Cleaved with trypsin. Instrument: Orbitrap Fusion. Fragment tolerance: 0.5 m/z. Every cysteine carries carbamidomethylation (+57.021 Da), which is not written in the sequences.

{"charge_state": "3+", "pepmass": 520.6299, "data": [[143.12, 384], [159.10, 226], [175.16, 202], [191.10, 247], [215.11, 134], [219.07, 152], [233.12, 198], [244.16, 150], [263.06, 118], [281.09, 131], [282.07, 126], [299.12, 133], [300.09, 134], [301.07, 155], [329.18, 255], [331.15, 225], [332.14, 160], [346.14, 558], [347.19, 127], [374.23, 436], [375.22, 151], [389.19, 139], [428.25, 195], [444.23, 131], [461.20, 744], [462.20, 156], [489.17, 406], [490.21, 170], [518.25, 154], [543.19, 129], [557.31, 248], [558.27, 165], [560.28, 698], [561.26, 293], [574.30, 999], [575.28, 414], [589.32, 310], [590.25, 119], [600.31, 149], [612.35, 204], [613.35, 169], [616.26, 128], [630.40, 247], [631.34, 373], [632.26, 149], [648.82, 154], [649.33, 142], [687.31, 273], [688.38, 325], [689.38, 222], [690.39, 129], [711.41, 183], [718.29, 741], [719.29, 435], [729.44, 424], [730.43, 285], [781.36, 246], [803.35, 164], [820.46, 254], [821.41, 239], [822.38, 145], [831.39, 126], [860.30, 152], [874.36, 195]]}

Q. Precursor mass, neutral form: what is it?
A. Mass (neutral) 1558.868 Da, computed as (m/z − 1.00728) × 3.

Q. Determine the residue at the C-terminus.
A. It is arginine (R).

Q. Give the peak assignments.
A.
175.16,y1 +R
374.23,y4 +AAG
489.17,y5 +D
560.28,y6 +A
631.34,y7 +A
718.29,y8 +S
831.39,y9 +I
428.25,b4
630.40,b6 +TT
729.44,b7 +V
612.35,b6-H2O
711.41,b7-H2O
215.11,y2-NH3 or b4++
375.22,y4 13C
490.21,y5 13C
561.26,y6 13C
632.26,y7 13C
719.29,y8 13C

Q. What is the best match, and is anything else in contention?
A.
#1 KSVITTVISAADAAGR: 99%

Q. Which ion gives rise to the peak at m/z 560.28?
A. m/z: 560.28 | Ion: y6 | Description: the last 6 residues (ADAAGR), charge 1+

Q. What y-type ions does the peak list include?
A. y1, y4, y5, y6, y7, y8 and y9.

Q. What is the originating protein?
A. Phycobilisome protein (Tery_0996, Q117F0), residues 2 to 17.